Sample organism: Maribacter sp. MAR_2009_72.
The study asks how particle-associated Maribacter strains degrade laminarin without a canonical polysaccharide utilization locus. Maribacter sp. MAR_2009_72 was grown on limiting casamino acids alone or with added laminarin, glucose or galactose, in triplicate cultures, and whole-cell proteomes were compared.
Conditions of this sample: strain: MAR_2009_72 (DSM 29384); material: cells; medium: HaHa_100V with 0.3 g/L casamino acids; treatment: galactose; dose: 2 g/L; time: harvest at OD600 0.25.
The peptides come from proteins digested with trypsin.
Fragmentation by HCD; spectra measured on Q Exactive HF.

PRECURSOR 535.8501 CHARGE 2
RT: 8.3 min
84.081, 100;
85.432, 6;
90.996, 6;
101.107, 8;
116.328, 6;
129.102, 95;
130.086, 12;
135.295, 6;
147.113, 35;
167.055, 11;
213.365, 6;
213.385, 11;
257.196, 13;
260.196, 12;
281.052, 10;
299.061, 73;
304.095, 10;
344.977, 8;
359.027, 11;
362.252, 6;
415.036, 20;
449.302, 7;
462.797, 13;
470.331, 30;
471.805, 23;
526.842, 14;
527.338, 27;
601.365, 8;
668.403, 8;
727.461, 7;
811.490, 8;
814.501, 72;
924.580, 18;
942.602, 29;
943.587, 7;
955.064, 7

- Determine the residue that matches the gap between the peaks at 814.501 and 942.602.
  The difference is 128.101, which corresponds to lysine (K), residue mass 128.095.

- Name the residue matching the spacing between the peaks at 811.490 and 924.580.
  Observed difference: 113.090. Matching residue: leucine or isoleucine (L/I). Residue mass: 113.084.

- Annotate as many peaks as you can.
  147.113 y1 +K, 260.196 y2 +L, 470.331 y4 +PL, 727.461 y6 +EK, 814.501 y7 +S, 942.602 y8 +K, 471.805 y8²⁺, 257.196 b2 +KK, 601.365 b5 +SEK, 811.490 b7 +PL, 924.580 b8 +L, 462.797 b8²⁺, 129.102 y1-H2O, 130.086 y1-NH3, 101.107 a1, 526.842 p-H2O²⁺, 527.338 p-NH3²⁺, 84.081 Imm-K-NH3

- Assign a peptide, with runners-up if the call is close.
    KKSEKPLLK (confidence 99%)

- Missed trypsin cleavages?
  2; cleavage was missed after K1 and K2.

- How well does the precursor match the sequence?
  Theoretical m/z = 535.8502, thus error = -0.3 ppm.

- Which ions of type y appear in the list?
  y1, y2, y4, y6, y7 and y8.